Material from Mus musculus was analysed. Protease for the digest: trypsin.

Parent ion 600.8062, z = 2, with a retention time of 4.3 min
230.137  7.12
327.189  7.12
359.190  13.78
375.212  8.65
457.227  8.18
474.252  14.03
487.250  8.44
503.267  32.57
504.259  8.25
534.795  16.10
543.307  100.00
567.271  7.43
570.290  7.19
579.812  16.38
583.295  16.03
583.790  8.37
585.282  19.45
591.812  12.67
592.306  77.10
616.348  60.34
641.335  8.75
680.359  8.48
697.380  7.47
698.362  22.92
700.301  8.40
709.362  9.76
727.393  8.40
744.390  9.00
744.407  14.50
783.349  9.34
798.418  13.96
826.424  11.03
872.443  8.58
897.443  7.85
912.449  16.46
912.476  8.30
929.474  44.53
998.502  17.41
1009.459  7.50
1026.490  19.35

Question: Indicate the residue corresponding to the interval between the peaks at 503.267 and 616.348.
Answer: The peaks are 113.081 apart, matching leucine or isoleucine (L/I) with residue mass 113.084.

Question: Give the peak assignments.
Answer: y4 at 503.267, y5 +L at 616.348, y6 +Q at 744.407, y7 +Q at 872.443, y8 +G at 929.474, y9^2 +R at 543.307, b4 at 457.227, b5 +Q at 585.282, b6 +L at 698.362, b7 +Q at 826.424, b8 +A at 897.443, b9 +E at 1026.490, y6-17 at 727.393, y8-17 at 912.449, y9-17^2 at 534.795, b5-18 at 567.271, b6-18 at 680.359, b9-17 at 1009.459, prec-18^2 at 591.812, prec-17^2 at 592.306

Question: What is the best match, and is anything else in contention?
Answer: DRGQQLQAER
Est. probability: 0.99
Competing matches: nothing close

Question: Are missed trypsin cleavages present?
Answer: 1: after R2.

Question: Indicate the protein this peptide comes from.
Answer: Myosin-11 (Myh11, Q69ZX3), residues 948 to 957.

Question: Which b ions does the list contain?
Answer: b4, b5, b6, b7, b8 and b9.